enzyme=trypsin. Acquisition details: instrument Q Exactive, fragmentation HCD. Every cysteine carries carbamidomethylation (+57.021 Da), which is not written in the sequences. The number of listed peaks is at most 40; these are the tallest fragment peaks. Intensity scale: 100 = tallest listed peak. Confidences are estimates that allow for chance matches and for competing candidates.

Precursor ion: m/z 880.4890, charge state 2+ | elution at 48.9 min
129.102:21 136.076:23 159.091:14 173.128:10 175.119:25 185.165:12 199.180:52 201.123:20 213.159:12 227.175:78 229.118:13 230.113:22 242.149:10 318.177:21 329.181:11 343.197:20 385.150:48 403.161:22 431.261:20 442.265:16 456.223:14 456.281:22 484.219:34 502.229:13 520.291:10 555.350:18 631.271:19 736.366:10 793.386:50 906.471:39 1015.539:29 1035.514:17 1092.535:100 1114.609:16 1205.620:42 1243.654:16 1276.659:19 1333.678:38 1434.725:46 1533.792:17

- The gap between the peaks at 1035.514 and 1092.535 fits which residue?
  Taking the difference yields 57.021, in agreement with glycine (G), residue mass 57.021.

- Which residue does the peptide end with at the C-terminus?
  R, arginine.

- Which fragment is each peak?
  175.119 -> y(1) +R, 520.291 -> y(4) +LTM, 736.366 -> y(6) +SE, 793.386 -> y(7) +G, 906.471 -> y(8) +I, 1035.514 -> y(9) +Q[+0.9840], 1092.535 -> y(10) +G, 1205.620 -> y(11) +L, 1276.659 -> y(12) +A, 1333.678 -> y(13) +G, 1434.725 -> y(14) +T, 1533.792 -> y(15) +V, 227.175 -> b(2) +IL, 555.350 -> b(6), 199.180 -> a(2), 173.128 -> VT-CO internal, 185.165 -> LV-CO internal, 201.123 -> VT internal, 213.159 -> LV internal, 230.113 -> TGA internal, 242.149 -> GAL internal, 329.181 -> VTGA internal, 343.197 -> TGAL internal

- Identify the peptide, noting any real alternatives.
  1) ILVTGALGQ[+0.9840]IGSELTMR, secure

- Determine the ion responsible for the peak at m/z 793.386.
  You are looking at y(7) at m/z 793.386, which corresponds to the last 7 residues (GSELTMR), charge 1+.